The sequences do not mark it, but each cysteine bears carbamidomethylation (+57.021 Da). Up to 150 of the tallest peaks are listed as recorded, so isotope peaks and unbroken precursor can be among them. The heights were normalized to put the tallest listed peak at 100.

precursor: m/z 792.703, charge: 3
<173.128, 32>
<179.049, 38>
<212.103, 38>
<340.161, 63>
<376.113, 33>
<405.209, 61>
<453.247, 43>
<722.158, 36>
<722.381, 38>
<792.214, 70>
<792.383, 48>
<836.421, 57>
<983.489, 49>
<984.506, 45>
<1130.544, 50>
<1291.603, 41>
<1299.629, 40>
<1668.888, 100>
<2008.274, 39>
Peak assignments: y4 at 405.21, y7 at 722.38, y8 at 836.42, y9 at 983.49, y10 at 1130.54
Peptide: ITYADIDFFCFFNGFINSGK [strong]
Modifications: only the fixed ones; Elemental formula: C113H154N24O31S; Monoisotopic mass: 2375.0933 Da; Intensity explained: 28%; Protein: Glutathione transferase (NEMVEDRAFT_v1g192646, A7SR87); Order not shown by the fragments: I1-C10, G14-I16, N17-K20

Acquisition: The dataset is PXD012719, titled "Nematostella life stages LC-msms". Taxonomy: Nematostella vectensis. Enzyme used for proteolysis: trypsin. Instrument used: Q Exactive. Fragments with a clear isotope pattern were recalculated as singly charged ions.